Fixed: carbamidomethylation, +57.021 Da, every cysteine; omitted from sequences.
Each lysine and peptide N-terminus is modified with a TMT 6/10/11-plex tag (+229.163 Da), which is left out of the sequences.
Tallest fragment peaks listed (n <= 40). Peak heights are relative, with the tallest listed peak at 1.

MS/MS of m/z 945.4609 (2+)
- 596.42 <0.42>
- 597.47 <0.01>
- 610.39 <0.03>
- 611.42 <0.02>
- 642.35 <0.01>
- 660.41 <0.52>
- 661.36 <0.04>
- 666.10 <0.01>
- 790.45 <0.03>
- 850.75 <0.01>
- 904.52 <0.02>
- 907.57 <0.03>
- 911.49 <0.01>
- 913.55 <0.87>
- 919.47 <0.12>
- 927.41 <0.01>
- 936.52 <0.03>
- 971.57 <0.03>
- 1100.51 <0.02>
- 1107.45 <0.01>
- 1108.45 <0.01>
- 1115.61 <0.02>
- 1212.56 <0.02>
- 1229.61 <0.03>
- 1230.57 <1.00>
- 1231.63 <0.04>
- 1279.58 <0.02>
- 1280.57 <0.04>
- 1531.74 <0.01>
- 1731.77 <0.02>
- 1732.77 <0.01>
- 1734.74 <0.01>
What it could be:
  SSQEEEPVDPQLM[Oxidation]R (confidence 90%)
Theoretical neutral mass: 1888.9039 Da
Precursor error: +1.7 ppm
Bond coverage: 5 of 13
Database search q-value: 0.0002
Ion assignments:
- 642.35: y5-H2O
- 660.41: y5
- 661.36: b4
- 790.45: b5
- 919.47: b6
- 936.52: precursor-H2O++
- 971.57: y8
- 1115.61: b8
- 1229.61: y10
- 1230.57: b9
- 1231.63: b9 M+1

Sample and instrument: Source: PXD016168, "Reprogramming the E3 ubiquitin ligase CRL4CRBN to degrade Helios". Sample source (organism): Homo sapiens. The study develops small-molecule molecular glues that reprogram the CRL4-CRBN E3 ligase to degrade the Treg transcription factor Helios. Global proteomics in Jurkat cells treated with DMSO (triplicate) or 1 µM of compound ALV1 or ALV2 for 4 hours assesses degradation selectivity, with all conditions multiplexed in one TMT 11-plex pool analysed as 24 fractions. Recorded for this sample: run type: fraction series; strain: Jurkat; material: cells; health: T-cell acute lymphoblastic leukemia cell line; time: 4 hours; tmt channels: vehicle (DMSO) x3, ALV1 1 µM, ALV2 1 µM; fraction: 9. Digest: trypsin. Measured on Orbitrap Fusion Lumos (CID). Expect fragment mass errors of up to 0.5 m/z.